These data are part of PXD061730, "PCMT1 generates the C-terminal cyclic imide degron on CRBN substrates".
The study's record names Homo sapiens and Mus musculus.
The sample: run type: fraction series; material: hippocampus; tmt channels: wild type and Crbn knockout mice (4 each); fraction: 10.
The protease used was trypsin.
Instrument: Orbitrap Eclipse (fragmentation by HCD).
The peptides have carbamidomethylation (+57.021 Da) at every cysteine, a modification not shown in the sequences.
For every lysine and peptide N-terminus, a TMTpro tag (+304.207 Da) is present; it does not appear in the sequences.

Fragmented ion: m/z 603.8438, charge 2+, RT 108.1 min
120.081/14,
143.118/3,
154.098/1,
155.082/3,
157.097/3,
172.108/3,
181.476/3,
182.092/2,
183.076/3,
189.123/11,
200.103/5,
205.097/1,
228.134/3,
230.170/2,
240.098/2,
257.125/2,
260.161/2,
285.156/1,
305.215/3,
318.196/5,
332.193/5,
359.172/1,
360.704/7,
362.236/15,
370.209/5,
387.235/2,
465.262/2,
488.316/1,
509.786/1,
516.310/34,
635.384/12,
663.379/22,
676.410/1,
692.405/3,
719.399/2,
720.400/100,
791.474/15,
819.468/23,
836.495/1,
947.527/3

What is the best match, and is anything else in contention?
GPGFGVQAGL (99%)

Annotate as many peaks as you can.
[(720.40, "b5"), (516.31, "b3"), (819.47, "b6"), (663.38, "b4"), (362.24, "b1"), (791.47, "a6"), (120.08, "F immonium"), (635.38, "a4"), (189.12, "y2"), (370.21, "y4-18"), (200.10, "internal-QA"), (172.11, "internal-QA-28"), (947.53, "b7"), (305.22, "whole tag"), (157.10, "internal-GV"), (228.13, "internal-VQ"), (692.41, "a5"), (155.08, "internal-PG"), (260.16, "y3"), (257.13, "internal-QAG"), (488.32, "a3"), (285.16, "internal-GVQ"), (359.17, "internal-PGFG"), (205.10, "internal-GF")]

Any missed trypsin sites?
None present.